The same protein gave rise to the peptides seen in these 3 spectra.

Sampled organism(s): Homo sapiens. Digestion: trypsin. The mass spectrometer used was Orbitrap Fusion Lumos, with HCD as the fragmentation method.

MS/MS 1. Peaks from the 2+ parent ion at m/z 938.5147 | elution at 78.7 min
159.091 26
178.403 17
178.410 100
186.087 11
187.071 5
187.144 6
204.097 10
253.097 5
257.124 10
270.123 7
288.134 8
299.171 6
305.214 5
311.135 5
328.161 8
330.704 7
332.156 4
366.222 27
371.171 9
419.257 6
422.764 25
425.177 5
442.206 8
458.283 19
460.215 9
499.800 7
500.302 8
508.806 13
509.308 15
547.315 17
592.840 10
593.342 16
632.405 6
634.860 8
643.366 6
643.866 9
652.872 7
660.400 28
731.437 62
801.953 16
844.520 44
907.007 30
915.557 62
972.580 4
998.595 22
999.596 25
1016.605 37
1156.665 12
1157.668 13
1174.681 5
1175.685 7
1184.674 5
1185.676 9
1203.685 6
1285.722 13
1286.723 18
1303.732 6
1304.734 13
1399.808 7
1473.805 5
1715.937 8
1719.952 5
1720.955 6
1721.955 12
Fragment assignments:
159.091	imm W
186.087	y2-H2O
187.071	y2-NH3
204.097	y2
257.124	y3-H2O
270.123	int(TW-H2O)
288.134	int(TW)
299.171	int(IQG)
305.214	intact tag
328.161	int(QGAA)
332.156	y4
419.257	b1
460.215	y5
547.315	b2
632.405	a3
660.400	b3
731.437	b4
844.520	b5
915.557	b6
998.595	b7-H2O
999.596	b7-H2O+i
1016.605	b7
1184.674	b8-H2O
1285.722	b9-H2O
1286.723	b9-H2O+i
1303.732	b9
Putative peptide: (+304.21)-NQLALATWTIQGAAN
Chance of being right: 0.99

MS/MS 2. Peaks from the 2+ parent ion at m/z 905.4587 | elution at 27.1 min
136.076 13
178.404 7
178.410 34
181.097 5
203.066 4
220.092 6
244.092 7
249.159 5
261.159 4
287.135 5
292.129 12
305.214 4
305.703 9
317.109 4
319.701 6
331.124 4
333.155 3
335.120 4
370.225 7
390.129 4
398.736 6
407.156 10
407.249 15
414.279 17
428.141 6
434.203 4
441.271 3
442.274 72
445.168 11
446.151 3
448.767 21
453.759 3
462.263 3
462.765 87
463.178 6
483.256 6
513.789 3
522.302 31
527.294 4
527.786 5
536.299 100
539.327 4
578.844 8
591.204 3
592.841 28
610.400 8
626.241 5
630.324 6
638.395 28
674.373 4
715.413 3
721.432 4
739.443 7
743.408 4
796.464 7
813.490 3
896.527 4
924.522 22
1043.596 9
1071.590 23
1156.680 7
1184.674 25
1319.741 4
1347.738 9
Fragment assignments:
136.076	imm Y
203.066	y2-NH3
220.092	y2
244.092	int(QD)
261.159	int(FL)
287.135	int(TGQ)
292.129	int(YQ)
305.214	intact tag
317.109	y3-H2O
331.124	int(QDS)
333.155	int(GQF)
335.120	y3
407.156	int(YQD)
414.279	a1
434.203	int(TGQF)
442.274	b1
445.168	y4-H2O
446.151	y4-NH3
453.759	b6-H2O²⁺
462.765	b6²⁺
463.178	y4
483.256	int(PVTGQ)
527.294	b7-H2O²⁺
527.786	b7-NH3²⁺
536.299	b7²⁺
539.327	b2
592.841	b8²⁺
610.400	a3
626.241	y5
630.324	int(PVTGQF)
638.395	b3
674.373	b9²⁺
721.432	b4-H2O
739.443	b4
796.464	b5
896.527	a6
924.522	b6
1043.596	a7
1071.590	b7
1156.680	a8
1184.674	b8
1319.741	a9
1347.738	b9
Putative peptide: (+304.21)-HPVTGQFLYQDSN
Chance of being right: 0.99

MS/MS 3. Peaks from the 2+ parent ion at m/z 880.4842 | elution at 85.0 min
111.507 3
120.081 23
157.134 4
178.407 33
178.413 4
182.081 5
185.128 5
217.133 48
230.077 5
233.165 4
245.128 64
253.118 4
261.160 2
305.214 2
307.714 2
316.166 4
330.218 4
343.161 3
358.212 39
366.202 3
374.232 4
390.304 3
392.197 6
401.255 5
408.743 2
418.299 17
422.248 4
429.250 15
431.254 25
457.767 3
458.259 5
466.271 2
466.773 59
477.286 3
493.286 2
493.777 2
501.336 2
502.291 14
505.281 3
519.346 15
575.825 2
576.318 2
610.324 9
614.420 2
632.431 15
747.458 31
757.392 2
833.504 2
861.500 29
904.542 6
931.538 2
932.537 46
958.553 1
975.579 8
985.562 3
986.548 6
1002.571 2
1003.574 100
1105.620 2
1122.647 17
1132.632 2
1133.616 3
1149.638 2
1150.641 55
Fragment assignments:
120.081	imm F
157.134	int(LA-CO)
182.081	y1
185.128	int(LA)
217.133	int(FP-CO)
230.077	int(DN)
233.165	int(FL-CO)
245.128	int(FP)
253.118	y2
261.160	int(FL)
305.214	intact tag
316.166	int(AFP)
343.161	int(LDN)
358.212	int(PFL)
366.202	y3
390.304	a1
392.197	int(FPF)
418.299	b1
429.250	int(PFLA)
501.336	b2-H2O
505.281	int(FPFL)
519.346	b2
610.324	y5
614.420	b3-H2O
632.431	b3
747.458	b4
757.392	y6
833.504	a5
861.500	b5
904.542	a6
932.537	b6
975.579	a7
985.562	b7-H2O
986.548	b7-NH3
1003.574	b7
1122.647	a8
1132.632	b8-H2O
1133.616	b8-NH3
1150.641	b8
Putative peptide: (+304.21)-LTLDNAAFPFLAY
Chance of being right: 0.99

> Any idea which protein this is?
Transferrin receptor protein 1 (TFRC, P02786).

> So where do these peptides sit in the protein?
HPVTGQFLYQDSN (515-527), LTLDNAAFPFLAY (535-547), NQLALATWTIQGAAN (733-747).

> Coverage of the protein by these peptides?
5%, that is 41 of 760 residues.